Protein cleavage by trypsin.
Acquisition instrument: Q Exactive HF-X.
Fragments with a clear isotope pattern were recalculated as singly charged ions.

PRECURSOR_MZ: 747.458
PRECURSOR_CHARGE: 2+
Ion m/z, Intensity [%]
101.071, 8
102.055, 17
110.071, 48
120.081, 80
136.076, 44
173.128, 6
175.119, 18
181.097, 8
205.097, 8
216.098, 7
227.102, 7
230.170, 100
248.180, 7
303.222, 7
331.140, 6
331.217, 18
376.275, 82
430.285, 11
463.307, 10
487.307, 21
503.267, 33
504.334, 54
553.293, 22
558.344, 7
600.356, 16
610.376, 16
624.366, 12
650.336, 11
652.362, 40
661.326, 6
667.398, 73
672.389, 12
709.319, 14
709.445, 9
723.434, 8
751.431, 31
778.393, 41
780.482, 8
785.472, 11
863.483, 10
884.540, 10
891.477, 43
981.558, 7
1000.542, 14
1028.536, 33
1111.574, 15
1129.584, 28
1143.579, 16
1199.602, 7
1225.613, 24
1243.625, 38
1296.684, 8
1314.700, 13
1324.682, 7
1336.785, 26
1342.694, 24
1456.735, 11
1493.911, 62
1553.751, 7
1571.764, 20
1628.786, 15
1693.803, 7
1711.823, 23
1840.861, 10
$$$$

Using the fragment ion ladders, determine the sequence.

Neutral precursor mass: 1492.901 Da, from m/z 747.458 at charge 2+.

Here is the y series, read from the C-terminus and starting from water plus a proton (19.018):
y1 376.275: +357.257 = K(+229.16)
y2 463.307: +87.032 = S
y3 610.376: +147.069 = F
y4 709.445: +99.069 = V
Intact peptide (MH+) less the final y ion: 784.46 = a stretch that the mass alone does not identify

b ladder from the N-terminus, baseline proton = 1.007:
b1 331.217: +330.210 = T with the terminal +229.16
b2 430.285: +99.068 = V
b3 558.344: +128.059 = Q
b4 672.389: +114.045 = N
b5 785.472: +113.083 = L/I
b6 884.540: +99.068 = V
Last b -> MH+ - H2O (whole peptide): 591.36 = a stretch that the mass alone does not identify

We match the spectrum to [+229.1629]-TVQNLVFSK[+229.1629], calculated mass 1492.902 Da. Note that the steps do not separate L from I.

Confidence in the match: 99%
Labelled peaks:
mz,ion
101.071,Imm-Q
120.081,Imm-F
230.170,cleaved tag
303.222,a1+
331.217,b1+
376.275,y1+
430.285,b2+
463.307,y2+
558.344,b3+
610.376,y3+
672.389,b4+
709.445,y4+
785.472,b5+
884.540,b6+
1493.911,parent+